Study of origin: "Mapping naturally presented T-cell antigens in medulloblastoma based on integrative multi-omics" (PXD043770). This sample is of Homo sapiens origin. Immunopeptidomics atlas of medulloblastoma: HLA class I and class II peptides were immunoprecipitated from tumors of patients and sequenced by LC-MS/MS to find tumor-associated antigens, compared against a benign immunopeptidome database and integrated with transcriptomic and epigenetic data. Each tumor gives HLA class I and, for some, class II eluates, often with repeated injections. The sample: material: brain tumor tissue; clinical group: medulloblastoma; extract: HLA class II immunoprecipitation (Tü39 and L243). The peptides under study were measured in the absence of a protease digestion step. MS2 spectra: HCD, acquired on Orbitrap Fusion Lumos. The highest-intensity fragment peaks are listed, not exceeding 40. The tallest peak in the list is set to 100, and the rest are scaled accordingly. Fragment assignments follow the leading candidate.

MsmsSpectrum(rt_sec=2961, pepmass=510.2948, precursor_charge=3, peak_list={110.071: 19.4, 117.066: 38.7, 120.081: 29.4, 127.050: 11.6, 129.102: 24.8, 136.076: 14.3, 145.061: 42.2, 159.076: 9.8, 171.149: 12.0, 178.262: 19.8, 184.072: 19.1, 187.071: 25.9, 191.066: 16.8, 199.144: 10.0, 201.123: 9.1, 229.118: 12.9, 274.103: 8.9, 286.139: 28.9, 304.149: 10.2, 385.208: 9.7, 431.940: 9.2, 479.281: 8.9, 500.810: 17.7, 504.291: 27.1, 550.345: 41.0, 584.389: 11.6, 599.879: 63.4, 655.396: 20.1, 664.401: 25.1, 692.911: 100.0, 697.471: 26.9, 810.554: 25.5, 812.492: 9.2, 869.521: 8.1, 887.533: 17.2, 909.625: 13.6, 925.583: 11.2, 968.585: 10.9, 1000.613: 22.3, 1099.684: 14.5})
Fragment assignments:
y13²⁺: 692.911
y11²⁺: 599.879
b2: 145.061
y10²⁺: 550.345
a2: 117.066
y3-H2O: 286.139
precursor-H2O³⁺: 504.291
internal GE: 187.071
y12²⁺: 664.401
y9: 1000.613
y12-H2O²⁺: 655.396
b3-H2O: 184.072
y9²⁺: 500.810
y8: 887.533
y2: 191.066
y10: 1099.684
internal EV: 229.118
internal VV-CO: 171.149
b2-H2O: 127.050
y3: 304.149
internal VV: 199.144
internal GE-CO: 159.076
internal GEVV: 385.208
internal LS: 201.123
internal SGE: 274.103
y8-H2O: 869.521
Peptide matches: {"GSGEVVLSRKVLLDG": "secure"}
Modified residues: none
Elemental formula: C66H117N19O22
Theoretical neutral mass: 1527.8621 Da
Error: +0.3 ppm
Share of listed intensity explained: 73%
Bond coverage: 8 of 14
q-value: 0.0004
Protein: Complement C3 (C3, P01024)
Protein positions: 296-310
Organism: Homo sapiens
Precursor neutral mass: 1527.863 Da